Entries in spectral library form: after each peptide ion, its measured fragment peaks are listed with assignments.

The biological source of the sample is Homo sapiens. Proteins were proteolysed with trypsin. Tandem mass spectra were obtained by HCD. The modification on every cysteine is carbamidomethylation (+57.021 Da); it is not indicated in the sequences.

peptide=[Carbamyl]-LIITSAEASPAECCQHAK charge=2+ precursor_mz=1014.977
129.102	11	a1
157.097	26	b1
159.077	2	internal-SA
171.077	2	?
199.181	4	internal-II-CO
201.087	4	internal-AE
209.103	3	internal-HA
215.139	8	internal-IT
218.150	3	y2
227.175	6	internal-II
242.114	3	?
242.186	8	a2
270.109	3	internal-SAE-H2O
270.181	100	b2
272.124	1	internal-AEA
284.161	4	?
288.119	3	internal-SAE
298.139	1	internal-PAE
310.212	6	internal-IIT-H2O
328.223	4	internal-IIT
340.259	2	?
355.212	6	y3
355.271	3	a3
359.156	2	internal-SAEA
361.172	2	?
373.208	2	internal-ITSA
383.265	43	b3
389.167	6	internal-TSAE
423.296	3	?
440.286	2	?
441.308	2	?
442.194	2	?
454.229	1	?
460.203	2	?
465.255	2	y4-H2O
466.238	2	y4-NH3
466.302	14	b4-H2O
468.281	2	?
483.267	3	y4
484.313	20	b4
502.249	4	?
511.215	2	?
535.323	12	?
545.201	2	?
547.235	2	?
550.733	5	y9²⁺
553.335	11	b5-H2O
573.290	2	?
615.334	2	?
624.371	12	b6-H2O
635.227	1	?
643.298	10	y5
655.253	2	?
657.222	1	?
705.235	2	?
718.272	1	?
722.261	2	?
746.259	5	internal-PAECCQ
771.426	3	b7
786.267	2	?
803.330	14	y6
833.293	2	?
855.321	3	?
883.318	7	?
914.362	2	y7-H2O
926.359	2	?
932.371	7	y7
942.359	2	?
954.356	7	?
970.354	4	?
972.365	3	?
1003.411	3	y8
1009.456	2	?
1041.388	7	?
1082.448	3	y9-H2O
1083.436	3	y9-NH3
1100.462	55	y9
1112.424	2	?
1169.486	2	y10-H2O
1170.435	2	?
1187.492	29	y10
1240.522	2	y11-H2O
1241.486	3	?
1258.530	22	y11
1312.504	2	?
1328.506	2	?
1369.565	4	y12-H2O
1387.573	16	y12
1399.537	2	?
1401.539	2	?
1411.540	1	?
1429.542	2	?
1440.611	2	y13-H2O
1458.608	11	y13
1519.609	1	?
1527.628	2	y14-H2O
1545.642	17	y14
1628.680	3	y15-H2O
1646.688	20	y15
1759.777	5	y16
Probability correct: 99%

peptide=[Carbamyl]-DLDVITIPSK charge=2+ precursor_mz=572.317
120.081	7	?
127.087	2	?
128.419	2	?
129.102	18	y1-H2O
130.086	8	y1-NH3
130.813	2	?
131.045	7	a1
136.076	8	?
142.527	2	?
147.113	14	y1
157.097	8	internal-PS-CO
159.040	14	b1
159.092	2	?
171.113	3	?
175.119	12	?
181.812	2	?
183.149	3	?
185.092	4	internal-PS
185.165	4	internal-VI-CO
187.108	4	?
187.145	2	internal-IT-CO
197.128	6	internal-IT-H2O
201.123	17	internal-LD-CO
213.160	8	internal-VI
214.118	7	?
215.139	7	internal-IT
224.784	2	?
226.119	2	?
226.156	3	?
228.134	2	?
229.118	25	internal-LD
234.145	14	y2
242.150	2	?
242.212	7	?
244.129	4	a2
244.166	4	?
253.549	2	?
261.197	2	?
272.124	13	b2
272.160	4	?
278.154	3	?
282.182	2	?
283.076	2	?
284.148	3	?
290.146	3	?
296.197	3	internal-VIT-H2O
298.252	2	?
300.191	2	?
310.213	5	?
313.187	13	y3-H2O
314.208	6	internal-VIT
321.099	3	?
323.136	2	?
328.186	10	internal-LDV
331.197	100	y3
339.927	2	?
341.146	5	?
344.145	15	?
357.654	2	?
369.140	2	b3-H2O
370.044	2	?
387.151	42	b3
391.655	2	?
403.230	4	?
411.223	17	?
413.215	3	?
419.481	2	?
422.410	2	?
423.188	2	?
429.234	7	internal-DVIT
444.282	11	y4
449.742	2	?
457.181	2	?
458.224	5	a4
479.555	3	?
486.219	16	b4
511.298	3	?
524.308	7	?
528.182	2	?
529.398	3	?
545.329	11	y5
546.625	2	?
618.319	12	?
628.248	7	?
630.616	2	?
652.736	2	?
658.412	21	y6
661.794	2	?
667.038	2	?
741.333	4	?
757.483	6	y7
760.259	2	?
766.408	2	?
788.425	21	?
841.234	3	?
872.510	6	y8
916.487	4	?
972.420	2	?
987.526	4	?
1030.536	3	?
Probability correct: 99%

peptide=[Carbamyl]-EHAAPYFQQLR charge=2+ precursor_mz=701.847
129.102	3	?
130.087	1	?
131.082	1	?
136.076	2	immonium Y
147.113	3	?
156.077	2	?
158.092	2	y1-NH3
159.077	4	?
171.113	2	?
173.056	1	b1
175.119	12	y1
181.109	3	internal-HA-CO
199.071	1	?
199.181	2	?
201.123	2	?
209.103	12	internal-HA
215.139	2	?
221.103	3	?
227.139	2	?
229.118	2	?
230.077	2	?
239.114	3	?
242.150	3	internal-QL
243.134	1	?
249.098	8	?
261.124	1	internal-PY
262.130	5	?
262.151	4	?
265.093	2	?
267.109	19	?
270.181	1	?
271.177	2	y2-NH3
272.161	6	?
274.104	1	?
280.141	4	internal-HAA
282.120	2	a2
285.156	7	?
286.140	1	?
288.203	4	y2
292.105	3	b2-H2O
293.088	5	?
302.098	2	?
308.135	2	?
310.115	45	b2
320.135	6	?
338.146	11	?
341.218	2	?
345.224	9	?
353.157	5	a3
357.250	2	?
363.142	2	b3-H2O
364.125	6	?
370.245	2	?
381.152	40	b3
383.228	2	?
391.173	2	?
408.191	2	internal-PYF
409.183	4	?
416.261	2	y3
435.163	2	?
452.188	13	b4
460.251	2	?
489.267	2	?
513.351	2	?
536.249	3	internal-PYFQ
544.320	2	y4
547.285	2	?
553.278	1	?
615.818	4	y10²⁺
635.334	2	?
660.375	3	?
660.419	3	?
664.309	4	internal-PYFQQ
691.391	4	y5
723.349	1	?
773.505	4	?
775.396	3	?
777.396	3	internal-PYFQQL
823.400	2	?
824.398	3	?
854.451	5	y6
876.443	7	?
888.394	3	?
901.560	3	?
934.482	6	y7-NH3
951.505	100	y7
952.432	2	?
953.438	4	?
972.596	4	?
986.493	1	?
987.478	1	?
1004.503	4	?
1005.511	5	y8-NH3
1016.434	2	?
1017.438	3	?
1022.542	53	y8
1066.527	3	?
1093.579	44	y9
1101.640	3	?
1131.528	2	?
Probability correct: 99%

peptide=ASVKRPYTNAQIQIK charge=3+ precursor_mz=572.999
120.082	10	?
129.067	4	?
129.103	57	y1-H2O
130.087	25	y1-NH3
131.082	19	a2
136.076	17	immonium Y
147.114	59	y1
155.083	4	?
159.078	24	b2
159.114	14	?
173.094	9	?
175.120	12	?
197.130	5	?
200.105	10	internal-AQ
215.141	4	?
216.099	9	internal-TN
227.104	5	?
230.080	4	?
231.099	24	?
240.136	13	b3-H2O
242.152	13	internal-QI
243.135	5	?
244.168	5	?
260.199	37	y2
272.175	16	?
357.254	4	?
370.252	7	?
371.231	14	y3-NH3
388.259	18	y3
452.257	5	b8²⁺
500.276	4	b9-H2O²⁺
501.271	8	?
501.344	24	y4
509.281	17	b9²⁺
520.314	18	y13³⁺
520.643	24	y13³⁺+i
531.307	5	?
536.293	5	b10-NH3²⁺
542.344	10	b5
543.651	5	?
544.307	5	?
544.798	16	b10²⁺
549.323	29	y14³⁺
549.656	61	?
552.650	16	?
552.985	18	?
553.313	30	?
555.324	15	?
555.982	5	?
561.324	5	?
561.656	18	?
564.281	5	?
564.801	5	?
566.997	70	precursor-H2O³⁺
567.331	100	precursor-NH3³⁺
599.823	8	b11-H2O²⁺
600.324	16	b11-NH3²⁺
608.831	62	b11²⁺
612.379	9	y5-NH3
623.320	12	?
629.407	19	y5
651.372	10	?
656.368	5	b12-H2O²⁺
656.867	10	b12-NH3²⁺
657.365	10	y11-H2O²⁺
665.373	40	b12²⁺
673.881	12	?
674.380	12	?
700.445	23	y6
701.439	9	?
707.371	4	?
709.366	31	?
720.888	13	b13-NH3²⁺
721.908	19	y12-NH3²⁺
729.405	52	b13²⁺
730.426	99	y12²⁺
731.443	24	?
754.347	8	?
767.397	4	?
771.946	5	?
779.962	51	y13²⁺
780.463	59	y13²⁺+i
786.439	11	?
814.482	17	y7
815.478	17	?
823.473	19	y14²⁺
823.976	26	y14²⁺+i
828.979	4	?
853.291	5	?
896.448	4	?
915.529	5	y8
917.478	4	?
934.521	4	?
988.502	12	?
1018.551	4	?
1088.589	4	b10
1175.657	9	y10
1191.630	4	?
1216.653	5	b11
1217.662	9	?
Probability correct: 99%